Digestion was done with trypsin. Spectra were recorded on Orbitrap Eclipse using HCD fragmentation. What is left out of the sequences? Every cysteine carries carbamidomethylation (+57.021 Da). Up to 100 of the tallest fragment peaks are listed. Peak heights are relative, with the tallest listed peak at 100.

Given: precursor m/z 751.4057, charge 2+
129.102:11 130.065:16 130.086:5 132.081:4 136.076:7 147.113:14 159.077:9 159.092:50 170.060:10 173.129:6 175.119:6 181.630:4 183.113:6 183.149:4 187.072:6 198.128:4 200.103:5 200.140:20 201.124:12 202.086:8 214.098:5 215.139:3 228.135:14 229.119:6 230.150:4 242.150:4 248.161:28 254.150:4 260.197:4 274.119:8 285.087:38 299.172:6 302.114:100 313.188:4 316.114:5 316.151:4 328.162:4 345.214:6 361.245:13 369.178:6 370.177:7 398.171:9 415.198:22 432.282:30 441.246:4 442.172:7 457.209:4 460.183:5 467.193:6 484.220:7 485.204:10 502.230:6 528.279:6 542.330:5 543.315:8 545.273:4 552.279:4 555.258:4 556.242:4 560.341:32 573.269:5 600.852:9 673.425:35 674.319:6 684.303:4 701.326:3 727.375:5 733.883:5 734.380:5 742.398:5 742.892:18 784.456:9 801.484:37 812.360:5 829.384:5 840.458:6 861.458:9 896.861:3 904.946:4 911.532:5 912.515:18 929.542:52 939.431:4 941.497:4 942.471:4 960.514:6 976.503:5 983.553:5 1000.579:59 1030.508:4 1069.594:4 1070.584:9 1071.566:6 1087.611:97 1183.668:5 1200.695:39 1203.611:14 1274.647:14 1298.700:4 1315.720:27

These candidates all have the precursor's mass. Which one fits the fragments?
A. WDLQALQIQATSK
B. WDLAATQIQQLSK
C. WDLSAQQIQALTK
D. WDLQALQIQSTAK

Answer: C (WDLSAQQIQALTK). Matched b and y ion counts: 8 for A, 7 for B, 20 for C and 8 for D.

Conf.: 0.99
Ions assigned: 147.113 -> y1, 248.161 -> y2, 361.245 -> y3, 432.282 -> y4, 560.341 -> y5, 673.425 -> y6, 801.484 -> y7, 929.542 -> y8, 1000.579 -> y9, 1087.611 -> y10, 1200.695 -> y11, 600.852 -> y11^2, 1315.720 -> y12, 302.114 -> b2, 415.198 -> b3, 502.230 -> b4, 573.269 -> b5, 701.326 -> b6, 829.384 -> b7, 942.471 -> b8, 129.102 -> y1-18, 130.086 -> y1-17, 230.150 -> y2-18, 542.330 -> y5-18, 543.315 -> y5-17, 784.456 -> y7-17, 911.532 -> y8-18, 912.515 -> y8-17, 983.553 -> y9-17, 1069.594 -> y10-18, 1070.584 -> y10-17, 1183.668 -> y11-17, 1298.700 -> y12-17, 484.220 -> b4-18, 555.258 -> b5-18, 684.303 -> b6-17, 812.360 -> b7-17, 274.119 -> a2, 545.273 -> a5, 742.398 -> p-18^2, 742.892 -> p-17^2, 159.077 -> int(SA), 173.129 -> int(LS-28), 183.113 -> int(LS-18), 200.103 -> int(AQ), 201.124 -> int(LS), 215.139 -> int(LT), 229.119 -> int(DL), 242.150 -> int(QI), 313.188 -> int(IQA), 316.151 -> int(DLS), 328.162 -> int(AQQ), 441.246 -> int(AQQI), 159.092 -> imm. W